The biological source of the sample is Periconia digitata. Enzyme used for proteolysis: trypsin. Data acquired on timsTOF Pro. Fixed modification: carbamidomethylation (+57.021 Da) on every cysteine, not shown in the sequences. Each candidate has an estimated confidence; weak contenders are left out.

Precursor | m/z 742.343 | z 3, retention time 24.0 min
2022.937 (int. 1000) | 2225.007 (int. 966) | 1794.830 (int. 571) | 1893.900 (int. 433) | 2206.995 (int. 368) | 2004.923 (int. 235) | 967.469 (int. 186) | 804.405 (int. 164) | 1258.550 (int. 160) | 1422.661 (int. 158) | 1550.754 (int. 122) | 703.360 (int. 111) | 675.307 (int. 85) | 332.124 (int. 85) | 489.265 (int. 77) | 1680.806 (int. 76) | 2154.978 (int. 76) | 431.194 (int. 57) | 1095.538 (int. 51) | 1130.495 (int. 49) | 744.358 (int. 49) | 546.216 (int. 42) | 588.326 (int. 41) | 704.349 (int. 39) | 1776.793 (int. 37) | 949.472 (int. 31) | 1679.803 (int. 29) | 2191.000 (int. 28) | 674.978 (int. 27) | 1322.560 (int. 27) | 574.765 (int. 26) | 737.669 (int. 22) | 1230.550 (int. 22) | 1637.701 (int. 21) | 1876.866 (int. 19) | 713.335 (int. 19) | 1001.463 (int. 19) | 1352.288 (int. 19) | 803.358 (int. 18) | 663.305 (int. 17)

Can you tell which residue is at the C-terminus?
K (lysine).

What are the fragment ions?
489.265 [y5], 588.326 [y6 +V], 703.360 [y7 +D], 804.405 [y8 +T], 967.469 [y9 +Y], 1095.538 [y10 +Q], 663.305 [y12(2+) +TE], 1422.661 [y13 +P], 1550.754 [y14 +K], 1679.803 [y15 +E], 1794.830 [y16 +D], 1893.900 [y17 +V], 2022.937 [y18 +E], 332.124 [b3 +AME], 431.194 [b4 +V], 546.216 [b5 +D], 803.358 [b7 +EK], 1001.463 [b9 +PT], 1130.495 [b10 +E], 1258.550 [b11 +Q], 1637.701 [b14 +YTD], 949.472 [y9-18], 1776.793 [y16-18], 1876.866 [y17-17], 2004.923 [y18-18], 2225.007 [precursor]

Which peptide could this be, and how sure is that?
1) AMEVDEKPTEQYTDVGGLDK (confident, 99%)